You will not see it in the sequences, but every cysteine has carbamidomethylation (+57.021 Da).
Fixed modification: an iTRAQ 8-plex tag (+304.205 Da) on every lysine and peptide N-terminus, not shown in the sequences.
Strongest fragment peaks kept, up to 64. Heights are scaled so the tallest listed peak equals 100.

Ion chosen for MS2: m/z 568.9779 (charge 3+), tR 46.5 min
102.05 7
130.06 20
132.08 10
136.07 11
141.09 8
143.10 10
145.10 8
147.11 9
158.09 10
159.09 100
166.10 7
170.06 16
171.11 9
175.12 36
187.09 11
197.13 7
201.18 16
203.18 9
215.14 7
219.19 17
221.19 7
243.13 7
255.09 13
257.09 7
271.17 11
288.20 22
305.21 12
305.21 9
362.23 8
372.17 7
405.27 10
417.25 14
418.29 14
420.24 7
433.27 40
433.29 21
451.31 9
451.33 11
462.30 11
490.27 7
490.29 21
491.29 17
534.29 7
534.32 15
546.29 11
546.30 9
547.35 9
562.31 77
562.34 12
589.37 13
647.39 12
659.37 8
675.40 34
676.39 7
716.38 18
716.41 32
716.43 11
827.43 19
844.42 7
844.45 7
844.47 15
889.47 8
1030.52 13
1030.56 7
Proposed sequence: QELWQGLEELR [99%]
Modified residues: only the fixed ones | Precursor mass error: -1.8 ppm | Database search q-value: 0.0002 | Source protein: Protein phosphatase 2 regulatory subunit B'beta (PPP2R5B, A0ABI8AR79) | Protein's organism: Felis catus | Residues whose order the peaks leave open: none
Identified fragments:
- 159.09: imm W
- 562.31: b2
- 433.27: b1
- 175.12: y1
- 675.40: b3
- 288.20: y2
- 827.43: y7-NH3
- 716.38: y6
- 534.32: a2
- 417.25: y3
- 1030.52: y8
- 647.39: a3
- 546.29: y4
- 271.17: y2-NH3
- 158.09: y1-NH3
- 405.27: a1
- 171.11: int. GL
- 305.21: tag ion
- 659.37: y5
- 372.17: int. LEE
- 844.45: y7
- 102.05: imm E
- 215.14: int. EL-CO
- 243.13: int. EL

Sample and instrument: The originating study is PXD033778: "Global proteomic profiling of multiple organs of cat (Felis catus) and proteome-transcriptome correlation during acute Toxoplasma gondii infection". Biological source: Felis catus. Sample conditions: time: 7 days post-infection. Proteins were proteolysed with trypsin. For these measurements the instrument was TripleTOF 5600.